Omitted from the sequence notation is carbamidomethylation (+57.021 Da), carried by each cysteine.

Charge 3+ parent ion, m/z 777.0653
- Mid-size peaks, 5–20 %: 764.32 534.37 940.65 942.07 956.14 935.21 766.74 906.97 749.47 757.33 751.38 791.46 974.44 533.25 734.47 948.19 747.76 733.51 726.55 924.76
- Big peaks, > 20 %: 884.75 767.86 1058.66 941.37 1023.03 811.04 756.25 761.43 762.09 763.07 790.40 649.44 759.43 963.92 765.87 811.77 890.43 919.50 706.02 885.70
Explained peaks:
* 790.40 = y7
* 649.44 = b11++
* 963.92 = b17++
* 919.50 = y8
* 706.02 = b12++
* 534.37 = b9++
* 791.46 = y7 isotope
* 533.25 = y4
* 733.51 = y6
Best candidate: [Carbamyl]-AKVKLEQQVDDLEGSLEQEK
Confidence in the match: 0.20
Next best: AKVK[Carbamyl]LEQQVDDLEGSLEQEK (confidence 0.05); AK[Carbamyl]VKLEQQVDDLEGSLEQEK (confidence 0.05)
The fragments leave the site open.

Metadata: organism=Mus musculus. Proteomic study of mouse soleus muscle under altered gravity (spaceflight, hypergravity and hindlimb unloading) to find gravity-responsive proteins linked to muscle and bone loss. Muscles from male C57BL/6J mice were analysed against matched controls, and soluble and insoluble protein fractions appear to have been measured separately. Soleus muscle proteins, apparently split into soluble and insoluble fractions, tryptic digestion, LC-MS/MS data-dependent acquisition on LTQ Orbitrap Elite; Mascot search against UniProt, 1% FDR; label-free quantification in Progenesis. The digest was prepared with trypsin. Spectra were acquired by CID fragmentation; the instrument was LTQ Orbitrap Elite. Fragments were measured at unit resolution, so match them within 0.5 m/z.